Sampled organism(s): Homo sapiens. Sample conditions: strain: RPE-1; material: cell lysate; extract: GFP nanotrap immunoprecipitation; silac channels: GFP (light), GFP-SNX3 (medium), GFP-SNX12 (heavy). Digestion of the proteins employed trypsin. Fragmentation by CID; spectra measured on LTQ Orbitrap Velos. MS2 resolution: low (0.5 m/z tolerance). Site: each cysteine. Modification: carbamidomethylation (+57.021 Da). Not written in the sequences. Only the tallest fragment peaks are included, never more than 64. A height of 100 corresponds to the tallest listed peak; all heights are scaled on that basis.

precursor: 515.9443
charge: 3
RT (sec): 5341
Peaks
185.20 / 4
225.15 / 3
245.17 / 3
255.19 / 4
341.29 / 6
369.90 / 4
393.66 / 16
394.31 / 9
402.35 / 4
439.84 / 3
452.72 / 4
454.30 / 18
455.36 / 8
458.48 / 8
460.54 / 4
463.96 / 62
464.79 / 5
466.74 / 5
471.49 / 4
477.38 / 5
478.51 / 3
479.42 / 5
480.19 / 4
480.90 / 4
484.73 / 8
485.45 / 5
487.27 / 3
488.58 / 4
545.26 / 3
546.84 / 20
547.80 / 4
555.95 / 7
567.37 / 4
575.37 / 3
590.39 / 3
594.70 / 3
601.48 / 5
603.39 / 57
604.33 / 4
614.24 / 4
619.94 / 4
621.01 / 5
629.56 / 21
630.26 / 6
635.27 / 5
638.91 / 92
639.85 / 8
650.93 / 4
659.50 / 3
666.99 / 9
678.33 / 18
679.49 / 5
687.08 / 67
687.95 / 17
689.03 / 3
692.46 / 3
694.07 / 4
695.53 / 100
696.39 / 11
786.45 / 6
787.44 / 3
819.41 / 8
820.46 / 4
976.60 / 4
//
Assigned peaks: 575.37 = y5; 819.41 = y7; 466.74 = y8++; 546.84 = y9++; 603.39 = y10++; 638.91 = y11++; 695.53 = y12++; 463.96 = y12+++; 341.29 = b4; 454.30 = b5; 614.24 = b6; 820.46 = y7 iso1
Plausible peptides: {"GVIALCIEDGSIHR[+6.0201]": "99%"}
Mods: a heavy SILAC label on R14 | Formula: C59[13C]6H110N20O21S | Calculated monoisotopic mass: 1544.8076 Da | Mass error: +2.2 ppm | Share of listed intensity explained: 51% | Protein match: Succinate dehydrogenase [ubiquinone] flavoprotein subunit, mitochondrial (SDHA, P31040) | Location: 233-246